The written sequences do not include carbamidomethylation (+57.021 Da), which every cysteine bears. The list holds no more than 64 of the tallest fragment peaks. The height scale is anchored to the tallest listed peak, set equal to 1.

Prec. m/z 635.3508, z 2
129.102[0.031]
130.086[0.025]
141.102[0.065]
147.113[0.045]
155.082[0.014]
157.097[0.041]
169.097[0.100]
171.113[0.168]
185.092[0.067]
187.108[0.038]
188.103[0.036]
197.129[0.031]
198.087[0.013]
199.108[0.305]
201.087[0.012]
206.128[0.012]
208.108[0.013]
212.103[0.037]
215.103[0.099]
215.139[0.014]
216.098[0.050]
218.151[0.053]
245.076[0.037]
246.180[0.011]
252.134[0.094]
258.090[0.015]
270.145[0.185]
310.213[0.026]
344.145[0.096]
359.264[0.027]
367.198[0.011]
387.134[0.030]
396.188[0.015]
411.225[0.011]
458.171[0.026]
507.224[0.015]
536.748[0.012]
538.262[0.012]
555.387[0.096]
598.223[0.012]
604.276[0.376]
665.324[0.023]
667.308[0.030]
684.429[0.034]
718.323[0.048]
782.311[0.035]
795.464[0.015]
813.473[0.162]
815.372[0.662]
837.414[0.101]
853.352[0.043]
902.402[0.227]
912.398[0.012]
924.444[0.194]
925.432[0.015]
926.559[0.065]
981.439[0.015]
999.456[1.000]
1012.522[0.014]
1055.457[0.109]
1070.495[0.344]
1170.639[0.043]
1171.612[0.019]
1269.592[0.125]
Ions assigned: y1 (147.11), y2 (246.18), y3 (359.26), y5 (555.39), y6 (684.43), y7 (813.47), y8 (926.56), b2 (215.10), b3 (344.15), y1-H2O (129.10), y1-NH3 (130.09), y7-H2O (795.46), a2 (187.11)
Candidate peptides:
1. VDEIEEPVIVK (confidence 0.90)
PTMs: none; Formula: C57H96N12O20; Monoisotopic mass: 1268.6864 Da; Precursor mass error: +0.5 ppm; Share of listed intensity explained: 13%; Backbone bonds with an ion: 8 of 10; From protein: Uncharacterized protein LOC113492127 isoform X1 (LOC113492127, A0A7E5VAF0); Observed mass: 1268.687 Da; Order taken from the database: V1-D2, P7-V8

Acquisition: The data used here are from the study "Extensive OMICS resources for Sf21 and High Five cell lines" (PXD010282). Organisms in this study: Spodoptera frugiperda and Trichoplusia ni. Conditions of this sample: strain: High Five; material: cells; extract: tryptic peptides, high pH reversed-phase prefractionated; method: MaxQuant Andromeda peak list, HCD FTMS. Digestion: trypsin. Processing: isotope clusters collapsed and converted to charge 1; other peaks left as measured.